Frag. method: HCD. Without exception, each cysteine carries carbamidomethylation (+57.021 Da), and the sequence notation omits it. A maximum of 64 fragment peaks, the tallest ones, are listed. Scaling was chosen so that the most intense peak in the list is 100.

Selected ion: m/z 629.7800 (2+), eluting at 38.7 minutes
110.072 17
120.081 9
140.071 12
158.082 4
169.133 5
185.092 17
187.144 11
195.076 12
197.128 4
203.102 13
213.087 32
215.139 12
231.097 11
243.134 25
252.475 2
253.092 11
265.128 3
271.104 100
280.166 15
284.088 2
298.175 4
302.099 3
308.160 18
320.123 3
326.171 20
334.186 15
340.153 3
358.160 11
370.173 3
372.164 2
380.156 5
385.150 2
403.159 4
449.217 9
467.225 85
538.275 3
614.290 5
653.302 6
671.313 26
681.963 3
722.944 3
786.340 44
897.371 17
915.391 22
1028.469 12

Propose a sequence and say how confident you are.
{"ETLEDGFPVHD": "99%"}

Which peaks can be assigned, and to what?
y2 +HD: 271.104
y3 +V: 370.173
y4 +P: 467.225
y5 +F: 614.290
y6 +G: 671.313
y7 +D: 786.340
y8 +E: 915.391
y9 +L: 1028.469
b2 +ET: 231.097
y2-H2O: 253.092
y4-H2O: 449.217
y6-H2O: 653.302
y8-H2O: 897.371
b2-H2O: 213.087
b3-H2O: 326.171
a2: 203.102
internal-PV-CO: 169.133
internal-TL-CO: 187.144
internal-PV: 197.128
internal-TL: 215.139
internal-LE: 243.134
internal-EDG-H2O: 284.088
internal-EDG: 302.099
internal-DGF: 320.123
internal-PVH: 334.186
internal-LED-H2O: 340.153
internal-LED: 358.160
imm(H): 110.072
imm(F): 120.081

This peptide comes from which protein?
Heme oxygenase 2 (HMOX2, P30519), residues 247 to 257.

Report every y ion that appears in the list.
y2, y3, y4, y5, y6, y7, y8 and y9.

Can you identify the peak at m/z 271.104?
The peak at m/z 271.104 belongs to y2, i.e. the last 2 residues (HD), charge 1+.